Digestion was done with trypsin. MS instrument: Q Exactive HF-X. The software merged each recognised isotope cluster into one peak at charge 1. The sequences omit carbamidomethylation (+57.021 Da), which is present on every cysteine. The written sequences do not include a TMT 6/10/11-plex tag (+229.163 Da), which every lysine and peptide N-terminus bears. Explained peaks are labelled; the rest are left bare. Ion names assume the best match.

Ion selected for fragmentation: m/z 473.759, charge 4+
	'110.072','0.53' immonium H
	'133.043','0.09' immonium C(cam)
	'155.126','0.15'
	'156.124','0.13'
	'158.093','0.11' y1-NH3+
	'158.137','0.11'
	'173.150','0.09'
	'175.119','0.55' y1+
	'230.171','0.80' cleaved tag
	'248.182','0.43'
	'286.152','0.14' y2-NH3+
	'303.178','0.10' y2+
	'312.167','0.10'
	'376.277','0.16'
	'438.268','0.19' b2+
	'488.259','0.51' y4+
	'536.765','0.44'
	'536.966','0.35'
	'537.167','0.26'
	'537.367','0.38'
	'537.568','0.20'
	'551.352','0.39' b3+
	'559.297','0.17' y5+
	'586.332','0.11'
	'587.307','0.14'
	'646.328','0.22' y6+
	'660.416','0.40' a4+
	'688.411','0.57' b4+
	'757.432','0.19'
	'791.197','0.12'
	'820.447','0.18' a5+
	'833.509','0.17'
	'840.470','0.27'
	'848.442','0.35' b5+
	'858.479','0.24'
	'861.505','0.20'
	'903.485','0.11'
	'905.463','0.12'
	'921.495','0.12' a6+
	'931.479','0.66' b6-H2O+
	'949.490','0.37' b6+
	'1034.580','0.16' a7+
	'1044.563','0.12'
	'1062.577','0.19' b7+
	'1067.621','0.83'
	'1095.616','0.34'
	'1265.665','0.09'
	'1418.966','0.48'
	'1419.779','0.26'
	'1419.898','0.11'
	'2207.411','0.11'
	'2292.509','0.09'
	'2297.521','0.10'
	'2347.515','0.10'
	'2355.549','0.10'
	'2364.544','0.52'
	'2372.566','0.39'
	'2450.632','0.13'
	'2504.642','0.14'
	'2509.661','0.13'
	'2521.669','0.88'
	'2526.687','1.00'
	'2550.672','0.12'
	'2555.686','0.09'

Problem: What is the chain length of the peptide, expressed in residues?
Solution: Peptide length = 15 residues.

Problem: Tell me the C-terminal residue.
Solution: The residue is arginine (R).

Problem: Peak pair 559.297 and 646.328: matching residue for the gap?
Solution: The spacing of 87.031 matches serine (S), whose residue mass is 87.032.

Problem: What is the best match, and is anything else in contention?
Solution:
* HALHCTILASAGQQR (0.99)

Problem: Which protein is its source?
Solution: COP9 signalosome complex subunit 4 (COPS4, Q9BT78), residues 228 to 242.